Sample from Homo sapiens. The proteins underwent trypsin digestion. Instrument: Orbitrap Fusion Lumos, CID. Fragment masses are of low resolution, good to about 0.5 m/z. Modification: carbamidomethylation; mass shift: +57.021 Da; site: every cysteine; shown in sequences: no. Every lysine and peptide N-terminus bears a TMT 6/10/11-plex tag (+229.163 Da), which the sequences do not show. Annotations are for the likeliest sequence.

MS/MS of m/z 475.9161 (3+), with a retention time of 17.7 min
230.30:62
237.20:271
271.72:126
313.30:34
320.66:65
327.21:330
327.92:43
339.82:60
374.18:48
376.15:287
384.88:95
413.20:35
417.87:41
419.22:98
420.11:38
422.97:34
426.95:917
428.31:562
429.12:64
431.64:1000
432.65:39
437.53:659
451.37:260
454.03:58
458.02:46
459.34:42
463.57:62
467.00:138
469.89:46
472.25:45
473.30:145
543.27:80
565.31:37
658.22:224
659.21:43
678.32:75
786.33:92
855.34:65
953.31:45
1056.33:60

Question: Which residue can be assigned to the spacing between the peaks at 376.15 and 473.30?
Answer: Gap of 97.15 observed, consistent with residue mass 97.05 for proline (P).

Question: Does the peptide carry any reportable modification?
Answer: Yes, report phosphorylation on S6.

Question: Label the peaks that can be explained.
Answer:
428.31	b6-H3PO4++
376.15	y1
237.20	y2++
658.22	b4
473.30	y2
271.72	y3-H3PO4++
384.88	y4++ or b5-H2O++
786.33	b5
543.27	b3
855.34	b6-H3PO4
469.89	prec-H2O+++
472.25	b2
953.31	b6
659.21	b4 isotope

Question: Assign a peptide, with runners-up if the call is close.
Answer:
* LEADQS[Phospho]PK	99%

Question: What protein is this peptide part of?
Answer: Centromere protein F (CENPF, P49454), residues 816 to 823.

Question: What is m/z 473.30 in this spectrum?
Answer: The annotation at m/z 473.30 is y2, which stands for the last 2 residues (PK), charge 1+.

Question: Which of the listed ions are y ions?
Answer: y1 and y2.